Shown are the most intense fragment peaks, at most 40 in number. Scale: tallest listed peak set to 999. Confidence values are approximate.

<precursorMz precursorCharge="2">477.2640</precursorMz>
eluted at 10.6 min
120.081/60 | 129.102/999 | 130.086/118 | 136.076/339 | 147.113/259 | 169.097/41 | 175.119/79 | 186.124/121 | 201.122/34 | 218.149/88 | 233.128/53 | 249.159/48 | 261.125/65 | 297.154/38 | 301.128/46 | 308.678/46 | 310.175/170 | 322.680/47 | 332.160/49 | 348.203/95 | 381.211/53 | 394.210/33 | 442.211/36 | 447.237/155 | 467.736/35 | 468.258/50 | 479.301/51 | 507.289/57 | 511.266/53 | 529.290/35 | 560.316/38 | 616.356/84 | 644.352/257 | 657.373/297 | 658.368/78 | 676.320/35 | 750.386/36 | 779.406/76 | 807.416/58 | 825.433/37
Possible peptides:
1. [Gln->pyro-Glu]-QGKPLHYK, almost certain, 99%
Modifications: cyclisation to pyroglutamate on the N-terminus | Elemental formula: C45H68N12O11 | Calculated monoisotopic mass: 952.5131 Da | Error: +0.4 ppm | Bond coverage: 5 of 7 | Protein match: Peptidyl-prolyl cis-trans isomerase CYP19-1 (CYP19-1, Q38900) | Residues: 50-57 | Species: Arabidopsis thaliana | Stretches of unproven order: Q1-K3
Fragment assignments:
  129.102 y1-H2O
  130.086 y1-NH3
  136.076 imm. Y
  147.113 y1
  186.124 int. GK
  297.154 b3
  301.128 int. HY
  310.175 y2
  322.680 b6++
  348.203 int. PLH
  394.210 b4
  447.237 y3
  468.258 parent-H2O++
  479.301 a5
  507.289 b5
  511.266 int. PLHY
  560.316 y4
  616.356 a6
  644.352 b6
  657.373 y5
  807.416 b7

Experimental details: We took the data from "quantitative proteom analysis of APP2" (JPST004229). The material is from Arabidopsis thaliana. The study examines how Rubisco large subunit (RbcL) in Arabidopsis is processed at its N-terminus by chloroplast aminopeptidases (MetAP1C, AMPP2) and the acetyltransferase GNAT7. It asks how disrupting this pathway affects Rubisco assembly, stimulation and stability. This dataset is a quantitative proteome analysis related to AMPP2. Digestion of the proteins employed trypsin. Mass spectrometer Orbitrap Exploris 480, fragmentation HCD.